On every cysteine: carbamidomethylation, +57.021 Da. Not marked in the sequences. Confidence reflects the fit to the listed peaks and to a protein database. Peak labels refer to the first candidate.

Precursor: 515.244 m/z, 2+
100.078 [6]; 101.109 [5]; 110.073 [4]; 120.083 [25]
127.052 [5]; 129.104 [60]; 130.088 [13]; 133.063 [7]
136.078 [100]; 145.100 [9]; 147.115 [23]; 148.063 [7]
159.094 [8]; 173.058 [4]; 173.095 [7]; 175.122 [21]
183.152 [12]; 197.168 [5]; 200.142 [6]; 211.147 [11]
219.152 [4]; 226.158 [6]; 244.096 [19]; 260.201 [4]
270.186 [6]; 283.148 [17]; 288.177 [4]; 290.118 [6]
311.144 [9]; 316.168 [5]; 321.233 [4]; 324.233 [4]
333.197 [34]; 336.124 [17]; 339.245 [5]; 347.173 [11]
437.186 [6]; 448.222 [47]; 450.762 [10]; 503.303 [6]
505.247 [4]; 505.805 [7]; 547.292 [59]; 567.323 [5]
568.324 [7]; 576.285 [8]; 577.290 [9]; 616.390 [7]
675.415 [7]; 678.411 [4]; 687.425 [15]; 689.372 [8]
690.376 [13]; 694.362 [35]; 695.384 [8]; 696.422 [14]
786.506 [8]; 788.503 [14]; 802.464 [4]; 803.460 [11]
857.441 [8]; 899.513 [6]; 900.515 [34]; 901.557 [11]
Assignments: 136.078 Imm-Y | 547.292 y5+ | 448.222 y4+ | 694.362 y6+ | 120.083 Imm-F | 175.122 y1+ | 336.124 b3+ | 347.173 y3+ | 173.058 b2+
Putative peptide: GDYFVTGDR
Assignment confidence: 99%
Modifications: none; Calculated mass: 1028.4563 Da; Explained intensity: 37%; Bond coverage: 6 of 8; Observed mass: 1028.473 Da

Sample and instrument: The sample: material: bacterial cells; medium: meat simulation medium; time: exponential growth phase. Enzyme: trypsin. MS/MS on Q Exactive HF-X, fragmentation by HCD.